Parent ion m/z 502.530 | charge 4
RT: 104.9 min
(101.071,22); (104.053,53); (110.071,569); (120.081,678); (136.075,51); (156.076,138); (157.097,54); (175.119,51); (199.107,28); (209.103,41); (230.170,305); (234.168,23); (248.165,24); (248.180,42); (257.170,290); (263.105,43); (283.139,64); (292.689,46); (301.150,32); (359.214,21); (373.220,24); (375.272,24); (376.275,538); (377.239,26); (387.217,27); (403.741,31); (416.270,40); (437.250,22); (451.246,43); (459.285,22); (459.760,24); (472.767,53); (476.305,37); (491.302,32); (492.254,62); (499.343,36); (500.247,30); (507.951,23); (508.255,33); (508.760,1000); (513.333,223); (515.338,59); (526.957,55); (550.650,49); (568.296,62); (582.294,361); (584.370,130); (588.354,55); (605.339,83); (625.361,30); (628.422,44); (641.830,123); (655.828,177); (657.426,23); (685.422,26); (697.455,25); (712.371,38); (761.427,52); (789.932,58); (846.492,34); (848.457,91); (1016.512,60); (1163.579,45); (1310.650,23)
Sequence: (+229.16)-RQQMQDFFLAHK(+229.16)
Reliability: high
Modifications: a TMT 6/10/11-plex tag on the N-terminus and a TMT 6/10/11-plex tag on K12; Monoisotopic mass: 2006.0926 Da; Intensity explained: 72%; From protein: Serrate RNA effector molecule homolog (Srrt, Q99MR6); Protein positions: 181-192; Neutral mass: 2006.091 Da
What each peak is:
101.071  imm. Q
104.053  imm. M
110.071  imm. H
120.081  imm. F
209.103  AH internal
230.170  intact tag
257.170  y2²⁺
292.689  y3²⁺
376.275  y1
387.217  b4²⁺
451.246  b5²⁺
500.247  b6-NH3²⁺
508.760  b6²⁺
513.333  y2
582.294  b7²⁺
584.370  y3
625.361  b3-NH3
655.828  b8²⁺
697.455  y4
712.371  b9²⁺
1016.512  b6
1163.579  b7
1310.650  b8

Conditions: Biological source: Mus musculus. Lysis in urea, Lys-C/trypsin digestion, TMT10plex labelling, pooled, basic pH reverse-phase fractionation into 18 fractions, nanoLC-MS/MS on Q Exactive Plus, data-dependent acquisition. Conditions of this sample: material: primary lung fibroblasts; tmt channels: control, hypoosmotic, hyperosmotic, low temperature, high temperature (duplicates) mixed in one run. Proteins were proteolysed with trypsin. Fragmentation technique: HCD.